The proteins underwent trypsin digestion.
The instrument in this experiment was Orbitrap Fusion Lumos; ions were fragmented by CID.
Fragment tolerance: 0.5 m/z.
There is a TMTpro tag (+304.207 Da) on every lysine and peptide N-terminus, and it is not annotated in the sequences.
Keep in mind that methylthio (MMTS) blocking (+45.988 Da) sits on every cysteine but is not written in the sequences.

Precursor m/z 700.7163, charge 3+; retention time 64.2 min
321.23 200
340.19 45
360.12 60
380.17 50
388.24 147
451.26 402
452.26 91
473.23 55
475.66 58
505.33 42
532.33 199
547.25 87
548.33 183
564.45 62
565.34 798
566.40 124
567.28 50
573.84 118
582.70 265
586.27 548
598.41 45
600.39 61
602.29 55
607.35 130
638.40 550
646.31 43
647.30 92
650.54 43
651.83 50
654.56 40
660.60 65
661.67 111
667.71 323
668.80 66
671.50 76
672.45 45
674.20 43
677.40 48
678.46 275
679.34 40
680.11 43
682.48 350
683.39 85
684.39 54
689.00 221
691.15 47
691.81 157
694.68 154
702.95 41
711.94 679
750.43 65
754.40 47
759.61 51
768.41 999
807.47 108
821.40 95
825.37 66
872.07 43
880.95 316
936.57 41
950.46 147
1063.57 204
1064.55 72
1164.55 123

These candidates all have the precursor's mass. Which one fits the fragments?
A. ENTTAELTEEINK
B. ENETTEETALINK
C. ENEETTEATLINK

A, that is, ENTTAELTEEINK. Looking at matched b and y ions, we get 12 for A, 9 for B and 8 for C.

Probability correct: 0.99
Peaks accounted for: {"y1 +K": 451.26, "y2 +N": 565.34, "y3 +I": 678.46, "y4 +E": 807.47, "y5 +E": 936.57, "b2 +EN": 548.33, "b4 +TT": 750.43, "b5 +A": 821.40, "b6 +E": 950.46, "b7 +L": 1063.57, "b7^2": 532.33, "b8 +T": 1164.55, "b8^2": 582.70, "b9^2 +E": 647.30, "b10^2 +E": 711.94, "b11^2 +I": 768.41, "y2-H2O": 547.25, "b8-H2O^2": 573.84, "b9-H2O^2": 638.40, "b10-H2O^2": 702.95, "p-H2O^3": 694.68, "y1 isotope": 452.26, "y2 isotope": 566.40, "y3 isotope": 679.34, "b7 isotope": 1064.55}